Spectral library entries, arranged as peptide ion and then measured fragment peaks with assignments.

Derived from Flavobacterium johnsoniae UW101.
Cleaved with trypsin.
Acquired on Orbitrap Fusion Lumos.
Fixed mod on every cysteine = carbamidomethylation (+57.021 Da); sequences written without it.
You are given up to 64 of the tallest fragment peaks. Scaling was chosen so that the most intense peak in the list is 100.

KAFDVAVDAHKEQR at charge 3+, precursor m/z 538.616
<peaks>
155.117:9.6
171.112:9.3 [int VA]
175.118:31.3 [y1]
178.211:6.6
182.128:5.9 [b2-H2O]
183.112:13.9 [b2-NH3]
187.107:8.4 [int DV-CO]
191.117:15.9
200.139:14.5 [b2]
209.103:14.9 [int AH]
214.639:7.2
215.102:5.5 [int DV]
231.149:6.3
262.085:17.6
263.102:13.5 [int FD]
272.170:5.4
286.139:17.9 [int DVA]
303.177:41.4 [y2]
333.121:14.8
334.139:29.4 [int AFD]
349.190:28.5 [y5++]
357.176:5.5 [int AVDA]
362.171:13.6 [int FDV]
384.709:42.4 [y6++]
405.212:8.6
411.246:6.8
428.272:54.3
432.219:34.4 [y3]
433.209:15.6 [int AFDV]
442.222:11.6 [y7++]
446.206:7.0
446.237:4.9
462.233:4.8 [b4]
466.240:5.3 [int AHKE]
476.250:6.0
483.229:6.8
491.756:16.1 [y8++]
492.758:18.5
501.240:10.3
502.225:36.4
504.244:8.7
506.269:100.0
527.274:38.5 [y9++]
532.942:21.9 [prec-NH3+++]
560.314:51.9 [y4]
576.809:25.0 [y10++]
603.310:5.8
630.324:5.4
632.337:10.2 [b6]
634.323:27.9 [y11++]
648.261:8.6
660.365:4.7
697.372:32.1 [y5]
707.856:51.2 [y12++]
743.376:44.6 [y13++]
747.399:7.2
768.409:29.1 [y6]
846.434:15.1 [b8]
883.436:68.4 [y7]
917.473:13.1 [b9]
982.504:36.8 [y8]
1053.540:51.0 [y9]
1152.599:6.9 [y10]
1267.628:9.7 [y11]
</peaks>
Probability: 0.99